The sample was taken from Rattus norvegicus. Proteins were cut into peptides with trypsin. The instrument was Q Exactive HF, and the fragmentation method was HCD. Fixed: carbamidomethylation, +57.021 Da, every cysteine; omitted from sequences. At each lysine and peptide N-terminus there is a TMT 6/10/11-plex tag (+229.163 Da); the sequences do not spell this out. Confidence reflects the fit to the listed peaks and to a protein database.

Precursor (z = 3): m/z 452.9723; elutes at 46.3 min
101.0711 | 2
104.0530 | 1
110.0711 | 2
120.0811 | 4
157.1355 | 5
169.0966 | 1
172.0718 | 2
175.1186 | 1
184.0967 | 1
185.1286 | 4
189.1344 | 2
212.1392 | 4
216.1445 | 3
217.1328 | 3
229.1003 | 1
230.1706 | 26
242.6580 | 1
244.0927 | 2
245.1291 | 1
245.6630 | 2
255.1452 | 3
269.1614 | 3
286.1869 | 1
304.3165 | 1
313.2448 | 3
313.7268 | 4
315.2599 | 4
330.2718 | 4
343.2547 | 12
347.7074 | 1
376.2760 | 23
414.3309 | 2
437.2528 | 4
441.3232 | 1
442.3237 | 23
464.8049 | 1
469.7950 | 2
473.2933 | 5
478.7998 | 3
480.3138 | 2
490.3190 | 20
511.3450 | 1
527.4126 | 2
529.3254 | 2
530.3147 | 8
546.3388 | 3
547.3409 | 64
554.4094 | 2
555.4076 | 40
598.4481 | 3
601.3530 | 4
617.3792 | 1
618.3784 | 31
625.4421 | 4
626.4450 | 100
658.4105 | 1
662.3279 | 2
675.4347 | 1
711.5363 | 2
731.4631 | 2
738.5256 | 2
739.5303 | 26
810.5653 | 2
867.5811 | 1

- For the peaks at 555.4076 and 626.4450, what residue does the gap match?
  The gap amounts to 71.0374; the matching residue is alanine (A) at residue mass 71.0371.

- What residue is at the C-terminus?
  Lysine [K].

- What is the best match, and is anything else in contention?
  IVIALAGNK (confidence 99%)

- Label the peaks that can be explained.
  internal IA-CO 157.1355
internal GN 172.0718
internal IA 185.1286
cleaved tag 230.1706
y2++ 245.6630
a1+ 315.2599
b1+ 343.2547
y1+ 376.2760
a2+ 414.3309
b2+ 442.3237
y2-NH3+ 473.2933
y2+ 490.3190
a3+ 527.4126
y3-NH3+ 530.3147
y3+ 547.3409
b3+ 555.4076
a4+ 598.4481
y4-NH3+ 601.3530
y4+ 618.3784
b4+ 626.4450
a5+ 711.5363
y5+ 731.4631
b5+ 739.5303
b6+ 810.5653
b7+ 867.5811

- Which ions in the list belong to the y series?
  y1, y2, y3, y4 and y5.

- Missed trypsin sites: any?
  It has none.

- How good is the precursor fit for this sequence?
  m/z calculated: 452.9708. Resulting error: +3.3 ppm.

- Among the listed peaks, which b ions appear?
  b1, b2, b3, b4, b5, b6 and b7.